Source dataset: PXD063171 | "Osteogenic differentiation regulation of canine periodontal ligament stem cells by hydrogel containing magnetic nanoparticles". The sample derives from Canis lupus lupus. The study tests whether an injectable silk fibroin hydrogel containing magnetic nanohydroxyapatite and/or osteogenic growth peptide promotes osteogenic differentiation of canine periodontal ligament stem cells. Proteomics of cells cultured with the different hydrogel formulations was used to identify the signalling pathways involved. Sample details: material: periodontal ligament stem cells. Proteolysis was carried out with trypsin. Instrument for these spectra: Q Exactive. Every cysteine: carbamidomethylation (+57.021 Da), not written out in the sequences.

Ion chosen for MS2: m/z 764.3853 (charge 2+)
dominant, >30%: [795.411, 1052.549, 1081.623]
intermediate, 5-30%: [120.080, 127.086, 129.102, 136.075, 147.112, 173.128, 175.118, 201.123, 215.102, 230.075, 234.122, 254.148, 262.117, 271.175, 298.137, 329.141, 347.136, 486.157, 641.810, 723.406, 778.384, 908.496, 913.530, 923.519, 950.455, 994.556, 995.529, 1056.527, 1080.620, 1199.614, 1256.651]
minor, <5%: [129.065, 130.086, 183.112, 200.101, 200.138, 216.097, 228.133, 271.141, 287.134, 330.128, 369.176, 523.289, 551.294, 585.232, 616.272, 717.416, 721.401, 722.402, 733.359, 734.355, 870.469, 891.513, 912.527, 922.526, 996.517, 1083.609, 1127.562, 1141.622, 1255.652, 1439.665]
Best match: VDNFGSIPFGYGVR
Probability: 0.99
Formula: C71H102N18O20 | Error: +2.8 ppm | Bond coverage: 8 of 13 | Measured neutral mass: 1526.756 Da | Order not shown by the fragments: V1-D2, P8-F9, G10-V13
Peak annotations:
175.118 y1 +R
551.294 y5
795.411 y7 +PF
908.496 y8 +I
995.529 y9 +S
1052.549 y10 +G
1199.614 y11 +F
215.102 b2 +VD
329.141 b3 +N
778.384 y7-NH3
173.128 SI-CO internal
183.112 SI-H2O internal
201.123 SI internal
230.075 DN internal
234.122 NF-CO internal
262.117 NF internal
120.080 imm F
136.075 imm Y